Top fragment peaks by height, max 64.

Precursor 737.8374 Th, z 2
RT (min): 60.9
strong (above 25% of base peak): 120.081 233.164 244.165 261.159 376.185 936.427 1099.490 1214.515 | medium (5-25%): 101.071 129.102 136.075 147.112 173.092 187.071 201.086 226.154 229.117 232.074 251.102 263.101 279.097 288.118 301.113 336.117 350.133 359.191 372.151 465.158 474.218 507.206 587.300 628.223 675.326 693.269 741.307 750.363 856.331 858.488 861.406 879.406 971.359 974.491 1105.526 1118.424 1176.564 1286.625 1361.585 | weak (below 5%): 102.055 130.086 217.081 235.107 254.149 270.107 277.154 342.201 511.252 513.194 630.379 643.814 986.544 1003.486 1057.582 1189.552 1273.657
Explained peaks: {"147.112": "y1", "244.165": "y2", "359.191": "y3", "474.218": "y4", "587.300": "y5", "750.363": "y6", "879.406": "y7", "936.427": "y8", "1099.490": "y9", "1214.515": "y10", "1361.585": "y11", "261.159": "b2", "376.185": "b3", "129.102": "y1-H2O", "130.086": "y1-NH3", "226.154": "y2-H2O", "233.164": "a2", "187.071": "int GE", "229.117": "int LD", "235.107": "int FD-CO", "251.102": "int DY-CO", "263.101": "int FD", "277.154": "int YL", "279.097": "int DY", "336.117": "int DYG", "350.133": "int YGE", "465.158": "int DYGE", "507.206": "int YLDD", "513.194": "int YGEY", "102.055": "immonium E", "120.081": "immonium F", "136.075": "immonium Y"}
Best hit: LFDYGEYLDDPK
Chance of being right: 0.99
Also possible: none close
Mods: none
Monoisotopic mass: 1473.6664 Da
Error: -4.2 ppm
Backbone bonds with an ion: 11 of 11
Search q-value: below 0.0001
Observed mass: 1473.660 Da
Order not fixed by the main ion series: none

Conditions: In terms of species, the sample is from Actinia fragacea. The sample: material: nematocysts; extract: SDT buffer protein extract, trypsin digest. Peptides were generated by digestion with trypsin. Recorded on Q Exactive HF.